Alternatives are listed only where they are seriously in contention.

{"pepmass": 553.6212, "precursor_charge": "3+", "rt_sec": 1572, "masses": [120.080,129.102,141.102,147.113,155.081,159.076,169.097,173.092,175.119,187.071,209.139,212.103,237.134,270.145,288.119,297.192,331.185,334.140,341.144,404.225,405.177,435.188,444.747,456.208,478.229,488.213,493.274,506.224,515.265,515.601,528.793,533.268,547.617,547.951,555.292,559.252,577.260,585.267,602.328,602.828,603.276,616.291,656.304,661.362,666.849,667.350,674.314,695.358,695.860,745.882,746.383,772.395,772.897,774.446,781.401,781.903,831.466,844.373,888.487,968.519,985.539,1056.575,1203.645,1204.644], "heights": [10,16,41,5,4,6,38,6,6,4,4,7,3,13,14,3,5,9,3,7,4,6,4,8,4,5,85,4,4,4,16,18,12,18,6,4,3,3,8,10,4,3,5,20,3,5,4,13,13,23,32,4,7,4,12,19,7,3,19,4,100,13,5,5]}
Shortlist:
- PATGEFAPGGIKEQTR (high, 99%)
Modified residues: none
Molecular formula: C72H115N21O24
Calculated mass: 1657.8424 Da
Precursor mass error: -0.4 ppm
Bonds covered: 14 of 15
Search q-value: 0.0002
Measured neutral mass: 1657.842 Da
Assignments: 985.539 (y9) | 493.274 (y9++) | 141.102 (a2) | 169.097 (b2) | 746.383 (y14++ iso1) | 745.882 (y14++) | 661.362 (y5) | 781.903 (y15++ iso1) | 888.487 (y8) | 547.951 (prec-H2O+++ iso1) | 533.268 (y4) | 528.793 (y10++) | 288.119 (internal TGE) | 695.860 (y13++ iso1) | 695.358 (y13++) | 270.145 (b3) | 1056.575 (y10) | 781.401 (y15++) | 547.617 (prec-H2O+++) | 602.828 (y11++ iso1) | 120.080 (Imm-F) | 334.140 (internal GEF) | 456.208 (b5) | 602.328 (y11++) | 212.103 (internal PGG) | 404.225 (y3) | 831.466 (y7) | 772.897 (y15-H2O++ iso1) | 159.076 (internal TG) | 175.119 (y1) | 173.092 (internal AT) | 435.188 (internal TGEF) | 1204.644 (y11 iso1) | 667.350 (y12++ iso1) | 656.304 (b7-H2O) | 1203.645 (y11) | 331.185 (y5++) | 187.071 (internal GE) | 444.747 (y8++) | 603.276 (b6) | 772.395 (y15-H2O++) | 774.446 (y6) | 968.519 (y9-NH3) | 674.314 (b7) | 155.081 (internal PG) | 405.177 (internal GEFA) | 666.849 (y12++) | 585.267 (b6-H2O)

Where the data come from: Species: Prevotella intermedia ATCC 25611 = DSM 20706. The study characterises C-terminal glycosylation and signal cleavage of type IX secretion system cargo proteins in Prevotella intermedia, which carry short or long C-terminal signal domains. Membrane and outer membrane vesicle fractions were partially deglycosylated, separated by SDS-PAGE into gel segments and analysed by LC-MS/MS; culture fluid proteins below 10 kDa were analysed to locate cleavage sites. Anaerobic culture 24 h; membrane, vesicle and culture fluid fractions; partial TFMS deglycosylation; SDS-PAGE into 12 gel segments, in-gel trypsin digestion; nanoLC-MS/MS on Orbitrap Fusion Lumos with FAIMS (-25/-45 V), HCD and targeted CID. Proteins were cut into peptides with trypsin. Recorded on Orbitrap Fusion Lumos.